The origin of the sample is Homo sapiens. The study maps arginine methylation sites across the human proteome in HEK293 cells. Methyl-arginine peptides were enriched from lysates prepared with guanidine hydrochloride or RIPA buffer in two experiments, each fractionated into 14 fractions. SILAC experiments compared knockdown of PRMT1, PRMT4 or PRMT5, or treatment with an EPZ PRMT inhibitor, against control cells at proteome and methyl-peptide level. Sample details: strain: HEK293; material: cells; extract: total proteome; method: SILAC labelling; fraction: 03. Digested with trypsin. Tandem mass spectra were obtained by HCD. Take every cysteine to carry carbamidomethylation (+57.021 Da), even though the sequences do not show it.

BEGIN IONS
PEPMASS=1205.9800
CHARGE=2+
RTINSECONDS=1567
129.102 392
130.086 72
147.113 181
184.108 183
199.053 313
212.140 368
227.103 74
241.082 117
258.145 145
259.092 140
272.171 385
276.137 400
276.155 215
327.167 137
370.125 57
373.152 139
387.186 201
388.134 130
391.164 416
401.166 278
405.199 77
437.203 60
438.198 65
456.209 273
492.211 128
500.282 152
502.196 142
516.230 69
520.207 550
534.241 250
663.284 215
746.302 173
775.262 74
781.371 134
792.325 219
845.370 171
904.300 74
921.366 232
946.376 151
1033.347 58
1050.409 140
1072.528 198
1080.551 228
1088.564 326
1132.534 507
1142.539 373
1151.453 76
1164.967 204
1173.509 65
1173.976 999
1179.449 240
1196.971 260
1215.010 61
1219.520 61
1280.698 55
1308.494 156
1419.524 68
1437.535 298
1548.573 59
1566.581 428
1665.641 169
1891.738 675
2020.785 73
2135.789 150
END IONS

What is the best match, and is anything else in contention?
M(+15.99)KDEPEVEEEEEEEEEEEK, probability 99%

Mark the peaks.
y1	147.113
y2	276.155
y3	405.199
y4	534.241
y5	663.284
y6	792.325
y7	921.366
y8	1050.409
y9	1179.449
y10	1308.494
y11	1437.535
y12	1566.581
y13	1665.641
y15	1891.738
y15^2	946.376
y16	2020.785
b2	276.137
b3	391.164
b4	520.207
b6	746.302
b7	845.370
b17	2135.789
y1-H2O	129.102
y1-NH3	130.086
y2-H2O	258.145
y3-H2O	387.186
y4-H2O	516.230
y11-H2O	1419.524
y12-H2O	1548.573
b2-CH4SO	212.140
b3-CH4SO	327.167
b3-H2O	373.152
b4-CH4SO	456.209
b4-H2O	502.196
b7-CH4SO	781.371
a4	492.211
precursor-CH4SO^2	1173.976
precursor-H2O^2	1196.971
int(EP)	227.103
int(EE-H2O)	241.082
int(EE)	259.092
int(EEE-H2O)	370.125
int(EEE)	388.134

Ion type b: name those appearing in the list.
b2, b3, b4, b6, b7 and b17.

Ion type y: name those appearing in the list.
y1, y2, y3, y4, y5, y6, y7, y8, y9, y10, y11, y12, y13, y15 and y16.

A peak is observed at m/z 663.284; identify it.
Assignment for m/z 663.284: y5, i.e. the last 5 residues (EEEEK), charge 1+.

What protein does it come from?
Kanadaptin (SLC4A1AP, Q9BWU0), residues 587 to 605.